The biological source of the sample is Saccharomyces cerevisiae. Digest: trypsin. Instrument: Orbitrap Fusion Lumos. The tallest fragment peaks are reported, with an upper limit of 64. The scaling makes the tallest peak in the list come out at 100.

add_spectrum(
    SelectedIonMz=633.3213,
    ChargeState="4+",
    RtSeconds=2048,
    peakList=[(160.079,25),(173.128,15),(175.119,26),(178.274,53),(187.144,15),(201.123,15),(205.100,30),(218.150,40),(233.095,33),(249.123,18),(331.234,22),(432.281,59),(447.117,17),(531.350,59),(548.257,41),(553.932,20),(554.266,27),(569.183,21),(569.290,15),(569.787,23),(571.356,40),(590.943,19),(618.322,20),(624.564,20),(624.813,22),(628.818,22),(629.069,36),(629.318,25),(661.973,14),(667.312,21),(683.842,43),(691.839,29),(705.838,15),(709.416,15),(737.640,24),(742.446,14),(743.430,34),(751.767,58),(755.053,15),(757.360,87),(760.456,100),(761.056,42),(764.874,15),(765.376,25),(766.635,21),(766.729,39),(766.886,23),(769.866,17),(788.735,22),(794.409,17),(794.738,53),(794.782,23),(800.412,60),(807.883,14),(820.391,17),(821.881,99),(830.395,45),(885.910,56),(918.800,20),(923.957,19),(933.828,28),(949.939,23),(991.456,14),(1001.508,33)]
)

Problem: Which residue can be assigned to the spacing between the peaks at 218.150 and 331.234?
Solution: The observed gap, 113.084, agrees with the residue mass of leucine or isoleucine (L/I), 113.084.

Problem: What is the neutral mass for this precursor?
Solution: 2529.256 Da, found by subtracting 1.00728 from the m/z and multiplying the difference by 4.

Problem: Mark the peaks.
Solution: 218.150 is y2 +AK, 331.234 is y3 +I, 432.281 is y4 +T, 531.350 is y5 +V, 760.456 is y7 +QT, 766.729 is y20^3+, 800.412 is y21^3+ +T, 233.095 is b2 +MT, 1001.508 is b9, 569.787 is b10^2+ +H, 683.842 is b12^2+ +EV, 757.360 is b13^2+ +M[Oxidation], 821.881 is b14^2+ +E, 548.257 is b14^3+, 885.910 is b15^2+ +Q, 590.943 is b15^3+, 949.939 is b16^2+ +Q, 667.312 is b17^3+ +T, 201.123 is y2-NH3, 742.446 is y7-H2O, 743.430 is y7-NH3, 991.456 is b17-H2O^2+, 205.100 is a2, 628.818 is p-H2O^4+, 629.069 is p-NH3^4+, 629.318 is p-NH3^4+ isotope

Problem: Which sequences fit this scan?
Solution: MTDVDRVAIHEVM[Oxidation]EQQTVTIAK
Chance of being right: 99%
Other possibilities: none in contention